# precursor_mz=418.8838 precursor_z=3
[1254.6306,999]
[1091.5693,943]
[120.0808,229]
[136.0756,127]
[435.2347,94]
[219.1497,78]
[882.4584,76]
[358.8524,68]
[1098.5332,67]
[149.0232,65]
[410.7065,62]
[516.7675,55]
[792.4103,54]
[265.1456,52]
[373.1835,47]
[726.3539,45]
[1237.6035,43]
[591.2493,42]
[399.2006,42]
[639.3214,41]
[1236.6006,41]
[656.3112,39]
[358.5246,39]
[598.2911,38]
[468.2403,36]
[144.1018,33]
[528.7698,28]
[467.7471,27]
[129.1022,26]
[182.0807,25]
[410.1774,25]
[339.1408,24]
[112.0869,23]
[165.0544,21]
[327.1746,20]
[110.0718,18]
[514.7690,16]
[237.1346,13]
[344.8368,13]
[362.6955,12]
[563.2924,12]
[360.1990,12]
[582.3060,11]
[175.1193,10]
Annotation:
112.0869	immonium R-NH3
120.0808	immonium F
136.0756	immonium Y
182.0807	y1
265.1456	b4²⁺
373.1835	b3
410.7065	b7²⁺
435.2347	y3
528.7698	b9-NH3²⁺
582.3060	y4
639.3214	y5
656.3112	b6-NH3
726.3539	y6
882.4584	y7
1098.5332	y9
1254.6306	precursor
Candidate peptides:
1. RTDRSGFPRY | 0.99
PTMs: none
Formula: C54H83N19O16
Calculated monoisotopic mass: 1253.6265 Da
Precursor error: +2.4 ppm
Matched intensity: 52%
Bonds covered: 7 of 9
Residues whose order the peaks leave open: T2-D3, P8-R9

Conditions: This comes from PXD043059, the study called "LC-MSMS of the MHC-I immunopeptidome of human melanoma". Origin (species): Homo sapiens. Conditions of this sample: extract: MHC class I immunoprecipitated peptides. No protease was used to prepare these peptides. The data come from orbitrap.